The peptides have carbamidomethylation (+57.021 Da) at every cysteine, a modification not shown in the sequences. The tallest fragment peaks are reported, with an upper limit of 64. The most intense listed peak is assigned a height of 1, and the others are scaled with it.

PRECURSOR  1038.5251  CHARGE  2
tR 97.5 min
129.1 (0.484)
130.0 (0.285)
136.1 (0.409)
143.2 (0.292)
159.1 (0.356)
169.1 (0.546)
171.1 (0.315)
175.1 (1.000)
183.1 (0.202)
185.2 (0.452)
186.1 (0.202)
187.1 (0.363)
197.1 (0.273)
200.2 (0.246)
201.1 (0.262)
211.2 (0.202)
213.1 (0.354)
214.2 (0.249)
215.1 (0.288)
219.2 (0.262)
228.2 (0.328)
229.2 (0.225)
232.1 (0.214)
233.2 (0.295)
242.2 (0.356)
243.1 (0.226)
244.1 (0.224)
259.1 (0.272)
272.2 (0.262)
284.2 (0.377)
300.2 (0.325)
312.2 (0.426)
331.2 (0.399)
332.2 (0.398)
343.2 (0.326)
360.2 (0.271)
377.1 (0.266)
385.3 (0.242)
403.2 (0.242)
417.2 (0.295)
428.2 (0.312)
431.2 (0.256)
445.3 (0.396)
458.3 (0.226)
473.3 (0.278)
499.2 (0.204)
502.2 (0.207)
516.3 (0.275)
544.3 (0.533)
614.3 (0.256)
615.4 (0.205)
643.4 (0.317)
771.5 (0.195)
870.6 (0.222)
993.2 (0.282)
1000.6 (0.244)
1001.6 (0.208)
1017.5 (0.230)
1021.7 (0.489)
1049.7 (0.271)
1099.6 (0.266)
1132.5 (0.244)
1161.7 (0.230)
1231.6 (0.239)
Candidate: VLAM(+15.99)LAETVDTDLWQAQR
Confidence: 0.99
Monoisotopic mass: 2075.0357 Da; Mass error: -0.0 ppm; Explained intensity: 26%; Bonds covered: 9 of 17; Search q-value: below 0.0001; From protein: YhaN AAA domain-containing protein (MSMEG_5002, A0R266); Species: Mycolicibacterium smegmatis
Interpreted peaks:
* 175.1 = y1
* 544.3 = b5
* 185.2 = a2
* 284.2 = b3
* 159.1 = imm(W)
* 213.1 = b2
* 516.3 = a5
* 431.2 = b4
* 1000.6 = y8-NH3
* 1132.5 = y9
* 403.2 = a4
* 1231.6 = y10
* 1017.5 = y8
* 502.2 = y4

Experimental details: The sample was obtained from Mycolicibacterium smegmatis. Sample conditions: material: whole cells; medium: Middlebrook 7H9; time: mid-exponential phase (OD600 0.8); genotype: nagA deletion mutant. The sample was digested using trypsin. Which instrument? Orbitrap Fusion. The fragment scans are low resolution (about ±0.5 m/z).